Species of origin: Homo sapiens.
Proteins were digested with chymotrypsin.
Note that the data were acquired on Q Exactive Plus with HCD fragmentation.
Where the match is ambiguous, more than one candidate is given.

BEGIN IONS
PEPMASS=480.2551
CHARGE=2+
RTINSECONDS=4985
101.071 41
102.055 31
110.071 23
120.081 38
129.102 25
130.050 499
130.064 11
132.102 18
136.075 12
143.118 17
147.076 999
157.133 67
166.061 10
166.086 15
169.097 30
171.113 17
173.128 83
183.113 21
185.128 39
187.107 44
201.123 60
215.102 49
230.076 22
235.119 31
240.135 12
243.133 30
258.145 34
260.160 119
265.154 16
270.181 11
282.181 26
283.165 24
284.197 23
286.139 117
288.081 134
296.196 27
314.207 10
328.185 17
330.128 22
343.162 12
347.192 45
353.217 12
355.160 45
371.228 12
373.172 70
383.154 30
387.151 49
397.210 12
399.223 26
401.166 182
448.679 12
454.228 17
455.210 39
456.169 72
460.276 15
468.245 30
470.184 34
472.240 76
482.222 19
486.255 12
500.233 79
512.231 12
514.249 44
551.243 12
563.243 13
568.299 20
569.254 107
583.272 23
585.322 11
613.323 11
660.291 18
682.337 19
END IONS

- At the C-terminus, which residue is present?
  Glutamine (Q)

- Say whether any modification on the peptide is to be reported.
  Modifications to report: none.

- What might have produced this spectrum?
  * VDDGLISLQ (0.99)

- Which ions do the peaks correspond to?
  101.071 [Q immonium], 130.050 [y1-NH3+], 143.118 [int. GL-CO], 147.076 [y1+], 171.113 [int. GL], 173.128 [int. IS-CO], 183.113 [int. IS-H2O], 187.107 [a2+], 201.123 [int. IS], 215.102 [b2+], 243.133 [y2-NH3+], 260.160 [y2+], 284.197 [int. GLI], 286.139 [int. DGL], 288.081 [int. DDG], 296.196 [int. LIS-H2O], 314.207 [int. LIS], 330.128 [b3+], 347.192 [y3+], 371.228 [int. GLIS], 387.151 [b4+], 399.223 [int. DGLI], 401.166 [int. DDGL], 460.276 [y4+], 472.240 [a5+], 482.222 [b5-H2O+], 500.233 [b5+], 585.322 [a6+], 613.323 [b6+], 682.337 [b7-H2O+]

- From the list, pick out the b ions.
  b2, b3, b4, b5 and b6.

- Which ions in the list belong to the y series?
  y1, y2, y3 and y4.